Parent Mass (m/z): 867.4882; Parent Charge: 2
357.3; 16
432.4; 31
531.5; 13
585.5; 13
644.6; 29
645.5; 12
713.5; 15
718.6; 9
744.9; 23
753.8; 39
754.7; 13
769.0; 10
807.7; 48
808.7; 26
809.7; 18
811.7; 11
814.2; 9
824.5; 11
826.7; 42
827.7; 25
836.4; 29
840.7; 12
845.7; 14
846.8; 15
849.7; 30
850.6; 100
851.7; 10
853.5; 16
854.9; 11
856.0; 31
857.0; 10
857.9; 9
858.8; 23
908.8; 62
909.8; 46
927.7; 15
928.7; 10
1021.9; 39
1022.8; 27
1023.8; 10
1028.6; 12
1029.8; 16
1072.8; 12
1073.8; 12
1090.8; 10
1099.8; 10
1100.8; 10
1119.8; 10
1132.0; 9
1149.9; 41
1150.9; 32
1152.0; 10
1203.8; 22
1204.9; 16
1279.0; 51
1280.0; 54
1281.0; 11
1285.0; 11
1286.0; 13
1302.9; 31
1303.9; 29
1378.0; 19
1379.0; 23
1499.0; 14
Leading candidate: VEQVEQLTYLVTIAK (confidence 0.99)
Modified residues: none
Chemical formula: C79H132N18O25
Calculated monoisotopic mass: 1732.9611 Da
Matched intensity: 57%
Cleavages seen: 10 of 14
Neutral mass: 1732.962 Da
Assignments: 357.3 -> b3; 432.4 -> y4; 531.5 -> y5; 585.5 -> b5; 644.6 -> y6; 645.5 -> y6 iso1; 713.5 -> b6; 753.8 -> y13 2+; 807.7 -> y7; 808.7 -> y7 iso1; 826.7 -> b7; 827.7 -> b7 iso1; 858.8 -> p-H2O 2+; 908.8 -> y8; 909.8 -> y8 iso1; 927.7 -> b8; 928.7 -> b8 iso1; 1021.9 -> y9; 1022.8 -> y9 iso1; 1072.8 -> b9-H2O; 1090.8 -> b9; 1149.9 -> y10; 1150.9 -> y10 iso1; 1203.8 -> b10; 1204.9 -> b10 iso1; 1279.0 -> y11; 1302.9 -> b11; 1303.9 -> b11 iso1; 1378.0 -> y12; 1499.0 -> b13-H2O

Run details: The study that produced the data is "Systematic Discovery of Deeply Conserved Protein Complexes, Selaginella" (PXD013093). The sample was obtained from Selaginella moellendorffii. Experimental condition: run type: fraction series; material: green tissue; extract: native protein extract, size exclusion chromatography; fraction: SEC fraction 12. Enzyme used for proteolysis: trypsin. Recorded on Orbitrap Fusion Lumos. Expect fragment mass errors of up to 0.5 m/z.